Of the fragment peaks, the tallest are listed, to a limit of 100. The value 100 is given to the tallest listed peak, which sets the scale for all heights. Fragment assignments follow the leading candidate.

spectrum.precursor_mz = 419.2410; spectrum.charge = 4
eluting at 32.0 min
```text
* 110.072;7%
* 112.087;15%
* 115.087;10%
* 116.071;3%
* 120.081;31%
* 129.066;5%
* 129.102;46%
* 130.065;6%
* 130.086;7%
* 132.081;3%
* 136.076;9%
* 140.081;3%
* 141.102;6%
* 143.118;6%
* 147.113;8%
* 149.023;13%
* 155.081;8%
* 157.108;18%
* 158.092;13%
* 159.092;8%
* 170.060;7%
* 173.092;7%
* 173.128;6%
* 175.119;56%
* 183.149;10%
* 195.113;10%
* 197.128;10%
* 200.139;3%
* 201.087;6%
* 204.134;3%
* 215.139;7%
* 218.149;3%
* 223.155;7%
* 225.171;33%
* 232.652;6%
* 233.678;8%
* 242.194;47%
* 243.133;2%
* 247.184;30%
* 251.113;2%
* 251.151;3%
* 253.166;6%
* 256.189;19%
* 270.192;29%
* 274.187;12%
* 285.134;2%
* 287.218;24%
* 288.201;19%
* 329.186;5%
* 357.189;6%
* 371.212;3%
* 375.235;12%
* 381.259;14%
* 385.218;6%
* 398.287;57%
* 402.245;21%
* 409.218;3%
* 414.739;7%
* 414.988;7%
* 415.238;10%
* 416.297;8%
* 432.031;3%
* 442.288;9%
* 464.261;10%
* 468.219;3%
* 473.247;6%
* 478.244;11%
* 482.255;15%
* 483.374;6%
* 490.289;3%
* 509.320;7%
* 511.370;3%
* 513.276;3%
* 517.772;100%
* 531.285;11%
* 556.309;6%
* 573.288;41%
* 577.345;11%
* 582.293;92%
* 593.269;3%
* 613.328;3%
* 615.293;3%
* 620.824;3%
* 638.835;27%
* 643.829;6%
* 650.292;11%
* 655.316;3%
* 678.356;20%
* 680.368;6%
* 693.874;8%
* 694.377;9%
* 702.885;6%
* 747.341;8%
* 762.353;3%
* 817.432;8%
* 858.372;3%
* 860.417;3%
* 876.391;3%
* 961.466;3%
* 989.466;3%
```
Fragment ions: [(175.119, "y1"), (288.201, "y2"), (402.245, "y3"), (531.285, "y4"), (678.356, "y5"), (482.255, "y7++"), (517.772, "y8++"), (582.293, "y9++"), (638.835, "y10++"), (702.885, "y11++"), (270.192, "b2"), (398.287, "b3"), (511.370, "b4"), (256.189, "b4++"), (693.874, "b11++"), (157.108, "y1-H2O"), (158.092, "y1-NH3"), (385.218, "y3-NH3"), (513.276, "y4-H2O"), (817.432, "y6-NH3"), (409.218, "y6-NH3++"), (473.247, "y7-H2O++"), (573.288, "y9-H2O++"), (253.166, "b2-NH3"), (381.259, "b3-NH3"), (247.184, "b4-H2O++"), (490.289, "b8-NH3++"), (242.194, "a2"), (483.374, "a4"), (414.739, "p-H2O++++"), (414.988, "p-NH3++++"), (173.092, "int. EA-CO"), (201.087, "int. EA"), (215.139, "int. LE-CO"), (243.133, "int. LE"), (357.189, "int. AER"), (112.087, "Imm-R-NH3"), (120.081, "Imm-F"), (415.238, "p-NH3++++ isotope"), (694.377, "b11++ isotope")]
Candidates, best first:
* RIKLEAERFENLR: 0.99
Mods: none
Chemical formula: C73H124N24O21
Monoisotopic mass: 1672.9373 Da
Error: -1.4 ppm
Explained intensity: 64%
Protein: Serine--tRNA ligase, cytoplasmic (SARS1, P49591)
Position in protein: 121-133
Species: Homo sapiens
Stretches of unproven order: R1-I2, E7-R8

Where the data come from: The sample originates from Homo sapiens. Fragmentation was carried out by HCD.